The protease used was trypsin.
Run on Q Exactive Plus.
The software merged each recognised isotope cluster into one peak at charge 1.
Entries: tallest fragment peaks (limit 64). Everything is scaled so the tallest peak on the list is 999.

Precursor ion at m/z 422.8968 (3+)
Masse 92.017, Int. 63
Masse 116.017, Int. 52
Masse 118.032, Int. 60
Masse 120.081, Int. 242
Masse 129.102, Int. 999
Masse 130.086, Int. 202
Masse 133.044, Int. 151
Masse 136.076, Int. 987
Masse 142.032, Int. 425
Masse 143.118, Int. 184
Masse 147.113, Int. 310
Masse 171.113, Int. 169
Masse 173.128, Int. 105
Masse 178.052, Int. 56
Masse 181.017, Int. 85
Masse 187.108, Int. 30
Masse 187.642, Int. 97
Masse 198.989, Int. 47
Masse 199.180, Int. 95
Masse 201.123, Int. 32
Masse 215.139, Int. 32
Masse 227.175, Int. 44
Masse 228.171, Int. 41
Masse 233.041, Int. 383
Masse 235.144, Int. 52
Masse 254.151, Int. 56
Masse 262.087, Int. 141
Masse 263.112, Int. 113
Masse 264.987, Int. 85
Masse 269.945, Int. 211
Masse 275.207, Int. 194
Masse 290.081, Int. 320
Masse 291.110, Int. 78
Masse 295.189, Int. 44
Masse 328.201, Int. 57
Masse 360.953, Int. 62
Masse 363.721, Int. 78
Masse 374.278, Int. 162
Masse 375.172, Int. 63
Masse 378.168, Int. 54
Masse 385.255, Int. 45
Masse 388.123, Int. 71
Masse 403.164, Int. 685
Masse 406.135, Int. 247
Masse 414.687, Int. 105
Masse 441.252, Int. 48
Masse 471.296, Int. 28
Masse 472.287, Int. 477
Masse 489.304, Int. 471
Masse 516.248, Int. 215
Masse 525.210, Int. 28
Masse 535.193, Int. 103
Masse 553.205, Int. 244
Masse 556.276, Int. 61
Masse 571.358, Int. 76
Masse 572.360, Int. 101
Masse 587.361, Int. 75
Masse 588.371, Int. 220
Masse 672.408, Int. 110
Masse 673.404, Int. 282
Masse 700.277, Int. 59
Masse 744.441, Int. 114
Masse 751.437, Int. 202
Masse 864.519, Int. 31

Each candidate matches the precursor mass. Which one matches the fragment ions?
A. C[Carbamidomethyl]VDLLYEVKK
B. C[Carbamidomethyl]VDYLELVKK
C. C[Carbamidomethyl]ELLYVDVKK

C, sequence C[Carbamidomethyl]ELLYVDVKK.

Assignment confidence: confident, 99%
Peak identities:
129.102 → y1-18
130.086 → y1-17
133.044 → a1
136.076 → Imm-Y
147.113 → y1
187.642 → y3^2+
199.180 → LL-28 internal
227.175 → LL internal
228.171 → VK internal
262.087 → a2
275.207 → y2
290.081 → b2
374.278 → y3
375.172 → a3
378.168 → YVD internal
403.164 → b3
471.296 → y4-18
489.304 → y4
516.248 → b4
588.371 → y5
751.437 → y6
864.519 → y7